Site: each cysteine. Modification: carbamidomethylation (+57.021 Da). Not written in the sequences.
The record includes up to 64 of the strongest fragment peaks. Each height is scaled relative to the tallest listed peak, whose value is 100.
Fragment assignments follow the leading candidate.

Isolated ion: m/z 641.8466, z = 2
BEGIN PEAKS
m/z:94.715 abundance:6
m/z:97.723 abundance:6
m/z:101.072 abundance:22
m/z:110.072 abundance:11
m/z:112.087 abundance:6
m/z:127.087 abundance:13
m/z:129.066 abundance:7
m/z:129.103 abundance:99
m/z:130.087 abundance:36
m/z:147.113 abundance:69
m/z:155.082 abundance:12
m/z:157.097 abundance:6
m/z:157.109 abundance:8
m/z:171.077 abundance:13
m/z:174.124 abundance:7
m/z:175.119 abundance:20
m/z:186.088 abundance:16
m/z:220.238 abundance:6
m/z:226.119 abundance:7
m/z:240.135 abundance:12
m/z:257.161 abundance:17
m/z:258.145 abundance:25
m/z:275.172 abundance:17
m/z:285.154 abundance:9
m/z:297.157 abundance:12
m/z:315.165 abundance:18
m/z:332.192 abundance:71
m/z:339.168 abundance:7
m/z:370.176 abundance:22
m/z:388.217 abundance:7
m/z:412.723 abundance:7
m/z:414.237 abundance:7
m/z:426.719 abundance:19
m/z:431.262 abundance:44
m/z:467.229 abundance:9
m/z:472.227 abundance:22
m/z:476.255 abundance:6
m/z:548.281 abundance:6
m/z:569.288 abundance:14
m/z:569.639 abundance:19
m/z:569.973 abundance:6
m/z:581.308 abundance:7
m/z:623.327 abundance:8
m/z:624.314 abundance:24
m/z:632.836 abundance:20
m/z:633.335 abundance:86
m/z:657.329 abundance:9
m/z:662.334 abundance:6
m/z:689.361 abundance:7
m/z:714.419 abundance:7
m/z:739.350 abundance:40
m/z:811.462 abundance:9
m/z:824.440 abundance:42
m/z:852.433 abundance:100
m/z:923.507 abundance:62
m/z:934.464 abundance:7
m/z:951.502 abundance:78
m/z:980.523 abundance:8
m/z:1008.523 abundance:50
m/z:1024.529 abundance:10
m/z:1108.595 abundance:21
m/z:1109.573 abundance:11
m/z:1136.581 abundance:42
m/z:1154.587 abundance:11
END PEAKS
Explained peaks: imm(Q) 101.072 | imm(R-17) 112.087 | internal-GP-28 127.087 | y1-18 129.103 | y1-17 130.087 | y1 147.113 | internal-GP 155.082 | internal-VG 157.097 | internal-P[Oxidation]G 171.077 | internal-GQ 186.088 | y2-18 257.161 | y2-17 258.145 | y2 275.172 | internal-VGQ 285.154 | y3-17 315.165 | y3 332.192 | b8^2 370.176 | y4-17 414.237 | b9^2 426.719 | y4 431.262 | b5 472.227 | b10^2 476.255 | precursor-18^2 632.836 | precursor-17^2 633.335 | y7 714.419 | b8 739.350 | y8 811.462 | a9 824.440 | b9 852.433 | a10 923.507 | b10 951.502 | a11 980.523 | b11 1008.523 | a12 1108.595 | b12 1136.581
First choice: RGNSGPP[Oxidation]GIVGQK (favoured)

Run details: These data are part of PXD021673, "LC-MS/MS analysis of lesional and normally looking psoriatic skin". This one is from Homo sapiens. Recorded for this sample: material: healthy skin; clinical group: healthy volunteer. The digesting enzyme was trypsin. MS2 spectra: HCD, acquired on Q Exactive.